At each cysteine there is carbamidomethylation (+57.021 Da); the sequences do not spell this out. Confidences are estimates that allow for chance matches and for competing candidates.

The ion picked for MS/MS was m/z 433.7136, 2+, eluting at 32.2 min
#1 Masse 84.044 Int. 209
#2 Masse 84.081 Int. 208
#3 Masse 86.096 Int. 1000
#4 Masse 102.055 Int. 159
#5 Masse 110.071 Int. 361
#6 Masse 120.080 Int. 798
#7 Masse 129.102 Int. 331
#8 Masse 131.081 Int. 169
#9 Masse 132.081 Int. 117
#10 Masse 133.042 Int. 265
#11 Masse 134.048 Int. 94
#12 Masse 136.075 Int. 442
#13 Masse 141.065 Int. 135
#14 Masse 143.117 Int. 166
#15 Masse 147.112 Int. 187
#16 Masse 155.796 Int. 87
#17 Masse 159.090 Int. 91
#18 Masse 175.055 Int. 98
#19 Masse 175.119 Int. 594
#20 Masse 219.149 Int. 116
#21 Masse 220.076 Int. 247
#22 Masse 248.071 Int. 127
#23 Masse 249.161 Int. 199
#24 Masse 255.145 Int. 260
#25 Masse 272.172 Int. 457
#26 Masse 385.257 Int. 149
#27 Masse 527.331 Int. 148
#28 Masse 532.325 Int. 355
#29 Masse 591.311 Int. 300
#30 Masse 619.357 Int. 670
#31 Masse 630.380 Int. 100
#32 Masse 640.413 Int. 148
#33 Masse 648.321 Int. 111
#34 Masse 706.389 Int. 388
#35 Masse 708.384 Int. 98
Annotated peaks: {"175.119": "y1", "272.172": "y2", "385.257": "y3", "532.325": "y4", "619.357": "y5", "706.389": "y6", "248.071": "b2", "255.145": "y2-17", "133.042": "a1", "220.076": "a2", "86.096": "immonium L/I", "120.080": "immonium F"}
What it could be: {"CSSFLPR": "99%"}
Modifications: only the fixed ones; Elemental formula: C37H59N11O11S; Calculated monoisotopic mass: 865.4116 Da; Mass error: +1.2 ppm; Cleavages seen: 6 of 6; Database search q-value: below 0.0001; Protein match: PHD-finger domain-containing protein (TGME49_224260, S8EU48); Protein positions: 1758-1764; Measured neutral mass: 865.413 Da

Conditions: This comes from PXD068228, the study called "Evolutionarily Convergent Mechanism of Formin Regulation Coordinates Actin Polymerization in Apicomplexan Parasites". Taxonomy: Toxoplasma gondii ME49. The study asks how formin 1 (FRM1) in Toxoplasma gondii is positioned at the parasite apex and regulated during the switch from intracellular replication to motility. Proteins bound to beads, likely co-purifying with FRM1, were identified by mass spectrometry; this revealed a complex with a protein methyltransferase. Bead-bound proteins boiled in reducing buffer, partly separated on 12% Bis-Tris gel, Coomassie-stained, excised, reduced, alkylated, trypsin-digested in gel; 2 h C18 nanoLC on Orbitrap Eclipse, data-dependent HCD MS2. Conditions of this sample: strain: ME49; extract: in-gel tryptic digest. Proteins were digested with trypsin. Spectra were acquired on Orbitrap Eclipse.